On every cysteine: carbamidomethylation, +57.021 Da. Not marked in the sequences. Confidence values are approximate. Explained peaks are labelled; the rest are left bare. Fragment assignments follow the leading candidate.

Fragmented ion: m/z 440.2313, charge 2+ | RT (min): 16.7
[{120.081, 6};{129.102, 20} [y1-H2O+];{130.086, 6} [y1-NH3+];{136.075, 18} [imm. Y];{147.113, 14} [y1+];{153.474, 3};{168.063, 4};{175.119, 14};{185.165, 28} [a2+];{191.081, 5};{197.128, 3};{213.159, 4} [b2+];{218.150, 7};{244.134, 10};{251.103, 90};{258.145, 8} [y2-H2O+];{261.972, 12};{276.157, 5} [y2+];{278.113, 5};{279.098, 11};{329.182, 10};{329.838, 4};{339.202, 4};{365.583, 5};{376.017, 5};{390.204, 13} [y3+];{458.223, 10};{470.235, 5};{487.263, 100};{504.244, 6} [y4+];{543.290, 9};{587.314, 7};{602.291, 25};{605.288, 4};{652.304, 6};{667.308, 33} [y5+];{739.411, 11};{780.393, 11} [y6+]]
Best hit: VIYNNEK
Match probability: 98%
Mods: none; Molecular formula: C39H62N10O13; Calculated monoisotopic mass: 878.4498 Da; Precursor mass error: -2.0 ppm; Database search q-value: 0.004; Neutral mass: 878.448 Da; Termini: one end was not made by the enzyme

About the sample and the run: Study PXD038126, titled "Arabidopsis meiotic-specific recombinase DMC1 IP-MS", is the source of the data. This one is from Arabidopsis thaliana. Conditions of this sample: treatment: anti-FLAG immunoprecipitation. Peptides were produced with trypsin as the protease. Recorded with HCD fragmentation (instrument: Orbitrap Fusion Lumos).